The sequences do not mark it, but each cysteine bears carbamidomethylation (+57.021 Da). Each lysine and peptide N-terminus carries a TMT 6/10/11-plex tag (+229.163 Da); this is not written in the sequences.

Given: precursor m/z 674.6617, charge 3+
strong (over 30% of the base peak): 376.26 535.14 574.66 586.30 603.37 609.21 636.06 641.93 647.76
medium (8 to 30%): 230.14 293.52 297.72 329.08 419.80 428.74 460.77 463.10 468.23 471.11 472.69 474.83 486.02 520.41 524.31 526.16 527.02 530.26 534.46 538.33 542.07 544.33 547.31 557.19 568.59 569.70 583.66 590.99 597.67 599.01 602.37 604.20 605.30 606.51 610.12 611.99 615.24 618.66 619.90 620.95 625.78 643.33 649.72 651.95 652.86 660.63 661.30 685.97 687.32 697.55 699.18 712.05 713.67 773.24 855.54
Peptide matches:
1. RSS[+79.9663]DT[+79.9663]SGSPATPLK [0.30]
2. RS[+79.9663]SDT[+79.9663]SGSPATPLK [0.25]
3. RSSDTS[+79.9663]GS[+79.9663]PATPLK [0.20]
4. RS[+79.9663]S[+79.9663]DTSGSPATPLK [0.05]
The peaks do not settle the modification site.
From protein: Amyloid beta A4 precursor protein-binding family B member 1-interacting protein (APBB1IP, Q7Z5R6)
Protein positions: 524-537
Species: Homo sapiens
Measured neutral mass: 2020.963 Da
What each peak is (top candidate): 586.30 (y3) | 641.93 (prec-H3PO4^3+) | 535.14 (b8-H3PO4^2+) | 376.26 (y1) | 687.32 (y4) | 855.54 (y6) | 419.80 (b5-H3PO4^2+)

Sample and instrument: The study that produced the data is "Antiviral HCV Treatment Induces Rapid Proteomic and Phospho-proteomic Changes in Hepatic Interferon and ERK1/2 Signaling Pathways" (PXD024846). Origin (species): Homo sapiens. Sample details: material: liver biopsy; clinical group: chronic hepatitis C virus infection; treatment: before and after direct-acting antiviral therapy mixed in TMT plex. MS/MS acquired on Orbitrap Fusion. Fragment m/z values are accurate only to about 0.5.